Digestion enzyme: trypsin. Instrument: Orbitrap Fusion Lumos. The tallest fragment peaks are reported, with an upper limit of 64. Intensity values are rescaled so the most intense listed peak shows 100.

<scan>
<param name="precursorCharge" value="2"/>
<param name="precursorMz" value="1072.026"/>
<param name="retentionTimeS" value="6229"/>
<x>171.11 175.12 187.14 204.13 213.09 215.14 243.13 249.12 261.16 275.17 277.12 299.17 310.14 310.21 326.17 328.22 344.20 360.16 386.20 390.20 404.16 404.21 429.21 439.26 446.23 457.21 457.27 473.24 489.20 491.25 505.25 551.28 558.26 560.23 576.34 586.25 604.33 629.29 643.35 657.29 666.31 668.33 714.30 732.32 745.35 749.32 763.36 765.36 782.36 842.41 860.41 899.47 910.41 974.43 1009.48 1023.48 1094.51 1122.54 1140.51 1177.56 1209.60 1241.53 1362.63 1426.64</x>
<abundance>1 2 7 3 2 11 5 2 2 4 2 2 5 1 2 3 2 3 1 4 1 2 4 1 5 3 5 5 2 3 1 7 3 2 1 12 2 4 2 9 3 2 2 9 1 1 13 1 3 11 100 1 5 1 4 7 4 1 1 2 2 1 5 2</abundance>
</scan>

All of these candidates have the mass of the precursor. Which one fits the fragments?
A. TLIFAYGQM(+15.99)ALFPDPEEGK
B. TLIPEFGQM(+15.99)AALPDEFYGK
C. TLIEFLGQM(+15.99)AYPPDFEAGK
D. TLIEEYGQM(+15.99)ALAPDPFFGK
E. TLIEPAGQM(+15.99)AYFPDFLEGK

TLIEFLGQM(+15.99)AYPPDFEAGK (C). Matched ions (b and y): 3 for A, 4 for B, 14 for C, 5 for D and 4 for E.

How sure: confident, 99%
Annotation: 171.11 [int(LG)] | 187.14 [a2+] | 204.13 [y2+] | 213.09 [int(PD)] | 215.14 [b2+] | 243.13 [int(IE)] | 249.12 [int(EF-CO)] | 261.16 [int(FL)] | 275.17 [y3+] | 277.12 [int(EF)] | 299.17 [int(LGQ)] | 310.14 [int(PPD)] | 310.21 [b3-H2O+] | 328.22 [b3+] | 360.16 [int(PDF)] | 386.20 [y4-H2O+] | 390.20 [int(IEF)] | 404.16 [int(GQM(+15.99)A)] | 404.21 [y4+] | 429.21 [int(AYPP)] | 439.26 [b4-H2O+] | 457.21 [int(PPDF)] | 457.27 [b4+] | 489.20 [int(PDFE)] | 551.28 [y5+] | 560.23 [int(PDFEA)] | 576.34 [a5+] | 586.25 [int(PPDFE)] | 604.33 [b5+] | 657.29 [int(PPDFEA)] | 666.31 [y6+] | 745.35 [y7-H2O+] | 763.36 [y7+] | 842.41 [y8-H2O+] | 860.41 [y8+] | 1023.48 [y9+] | 1094.51 [y10+] | 1177.56 [y11-CH4SO+] | 1362.63 [y13-CH4SO+] | 1426.64 [y13+]